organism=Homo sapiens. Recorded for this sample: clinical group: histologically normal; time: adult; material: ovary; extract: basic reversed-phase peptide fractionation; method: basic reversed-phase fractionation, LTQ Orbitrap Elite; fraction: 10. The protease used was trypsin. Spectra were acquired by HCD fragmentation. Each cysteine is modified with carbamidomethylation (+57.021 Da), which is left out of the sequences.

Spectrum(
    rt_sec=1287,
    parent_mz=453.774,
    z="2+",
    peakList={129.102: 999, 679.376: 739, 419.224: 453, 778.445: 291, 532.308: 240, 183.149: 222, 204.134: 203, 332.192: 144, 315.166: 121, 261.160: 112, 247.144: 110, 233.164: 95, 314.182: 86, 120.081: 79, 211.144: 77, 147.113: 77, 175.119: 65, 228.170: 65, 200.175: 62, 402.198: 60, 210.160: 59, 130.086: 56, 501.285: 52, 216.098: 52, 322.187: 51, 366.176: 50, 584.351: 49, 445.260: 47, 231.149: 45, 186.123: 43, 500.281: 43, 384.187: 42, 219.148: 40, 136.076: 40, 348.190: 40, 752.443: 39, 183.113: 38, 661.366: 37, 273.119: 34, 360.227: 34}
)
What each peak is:
m/z 147.113: y1 +K
m/z 204.134: y2 +G
m/z 332.192: y3 +Q
m/z 419.224: y4 +S
m/z 532.308: y5 +L
m/z 679.376: y6 +F
m/z 778.445: y7 +V
m/z 228.170: b2 +KV
m/z 129.102: y1-H2O
m/z 130.086: y1-NH3
m/z 186.123: y2-H2O
m/z 314.182: y3-H2O
m/z 315.166: y3-NH3
m/z 402.198: y4-NH3
m/z 661.366: y6-H2O
m/z 210.160: b2-H2O
m/z 211.144: b2-NH3
m/z 200.175: a2
m/z 445.260: parent-NH3(2+)
m/z 216.098: int SQ
m/z 219.148: int VF-CO
m/z 233.164: int FL-CO
m/z 247.144: int VF
m/z 261.160: int FL
m/z 273.119: int SQG
m/z 348.190: int FLS
m/z 360.227: int VFL
m/z 120.081: immonium F
Top candidate: KVFLSQGK [secure, 99%]
Modifications: none | Molecular formula: C42H71N11O11 | Theoretical neutral mass: 905.5335 Da | Matched intensity: 86% | Cleavages seen: 7 of 7 | Organism: Homo sapiens | Measured neutral mass: 905.533 Da | Order taken from the database: none